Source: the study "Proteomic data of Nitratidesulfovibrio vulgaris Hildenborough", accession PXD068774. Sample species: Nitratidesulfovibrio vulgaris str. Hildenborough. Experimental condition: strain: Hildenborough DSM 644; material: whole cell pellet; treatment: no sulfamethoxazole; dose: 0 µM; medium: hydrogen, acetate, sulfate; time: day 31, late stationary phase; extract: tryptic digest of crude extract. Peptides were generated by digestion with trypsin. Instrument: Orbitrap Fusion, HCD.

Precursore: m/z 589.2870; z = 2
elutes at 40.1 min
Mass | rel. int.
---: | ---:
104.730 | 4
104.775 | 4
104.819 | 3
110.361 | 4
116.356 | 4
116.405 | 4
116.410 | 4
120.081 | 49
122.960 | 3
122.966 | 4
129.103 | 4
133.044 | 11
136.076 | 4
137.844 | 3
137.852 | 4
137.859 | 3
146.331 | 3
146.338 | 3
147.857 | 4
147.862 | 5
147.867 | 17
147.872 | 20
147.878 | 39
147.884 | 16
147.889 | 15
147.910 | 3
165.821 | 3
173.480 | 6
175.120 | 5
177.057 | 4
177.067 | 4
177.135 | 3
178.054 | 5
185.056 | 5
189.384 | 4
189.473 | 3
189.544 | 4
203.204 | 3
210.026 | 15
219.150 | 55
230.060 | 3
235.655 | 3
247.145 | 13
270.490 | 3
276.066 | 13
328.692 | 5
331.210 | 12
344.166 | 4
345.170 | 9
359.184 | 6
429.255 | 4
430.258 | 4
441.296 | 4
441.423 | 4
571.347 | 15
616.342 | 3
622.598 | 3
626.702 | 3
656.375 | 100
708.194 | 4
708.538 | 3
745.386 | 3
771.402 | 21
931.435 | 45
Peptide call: FVC[Carbamidomethyl]DPVEGVR (confident, 99%)
Modified residues: carbamidomethylation on C3
Elemental formula: C51H80N14O16S
Calculated mass: 1176.5597 Da
Mass error: -0.3 ppm
From protein: Phosphoenolpyruvate synthase (DVU_3214, Q726D9)
Species: Nitratidesulfovibrio vulgaris
Precursor neutral mass: 1176.559 Da
Order not shown by the fragments: F1-V2, P5-E7, G8-V9
Assigned peaks:
120.081  immonium F
133.044  immonium C(cam)
175.120  y1
219.150  a2
247.145  b2
276.066  int. C[Carbamidomethyl]D
328.692  y6 2+
331.210  y3
656.375  y6
771.402  y7
931.435  y8